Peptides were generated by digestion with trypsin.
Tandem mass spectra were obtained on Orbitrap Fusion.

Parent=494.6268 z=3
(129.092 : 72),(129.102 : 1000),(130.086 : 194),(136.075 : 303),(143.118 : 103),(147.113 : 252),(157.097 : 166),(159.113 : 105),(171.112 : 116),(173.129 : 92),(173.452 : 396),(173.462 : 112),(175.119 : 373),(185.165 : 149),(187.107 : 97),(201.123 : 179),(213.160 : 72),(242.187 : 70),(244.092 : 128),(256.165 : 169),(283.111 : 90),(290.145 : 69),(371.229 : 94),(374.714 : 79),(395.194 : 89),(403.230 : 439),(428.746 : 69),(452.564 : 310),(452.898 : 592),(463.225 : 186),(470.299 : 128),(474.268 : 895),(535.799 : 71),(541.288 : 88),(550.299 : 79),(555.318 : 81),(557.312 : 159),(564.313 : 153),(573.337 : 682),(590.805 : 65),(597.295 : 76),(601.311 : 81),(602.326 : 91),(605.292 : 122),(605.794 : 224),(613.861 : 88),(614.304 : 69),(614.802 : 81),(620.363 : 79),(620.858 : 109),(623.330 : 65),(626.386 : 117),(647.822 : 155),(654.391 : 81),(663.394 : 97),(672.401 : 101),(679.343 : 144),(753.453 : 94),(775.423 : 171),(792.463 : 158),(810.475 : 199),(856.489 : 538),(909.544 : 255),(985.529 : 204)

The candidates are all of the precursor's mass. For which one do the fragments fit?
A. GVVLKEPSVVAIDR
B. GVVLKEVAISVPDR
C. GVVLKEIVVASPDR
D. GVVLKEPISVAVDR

A, which is GVVLKEPSVVAIDR. Matched ions (b and y): 18 for A, 12 for B, 12 for C and 12 for D.

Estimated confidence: secure
Fragment matches: 129.102 [a2]; 474.268 [y4]; 573.337 [y5]; 856.489 [y8]; 403.230 [y3]; 175.119 [y1]; 909.544 [b9]; 985.529 [y9]; 810.475 [b8]; 256.165 [b3]; 157.097 [b2]; 557.312 [y10^2]; 792.463 [b8-H2O]; 185.165 [int(VL-CO)]; 470.299 [int(VLKE)]; 626.386 [b6]; 171.112 [int(VA)]; 159.113 [int(SV-CO)]; 143.118 [int(VA-CO)]; 672.401 [y6]; 187.107 [int(SV)]; 663.394 [y12^2]; 371.229 [int(LKE)]; 613.861 [y11^2]; 555.318 [y5-H2O]; 654.391 [b13^2]; 213.160 [int(VL)]; 242.187 [int(LK)]; 428.746 [y8^2]; 290.145 [y2]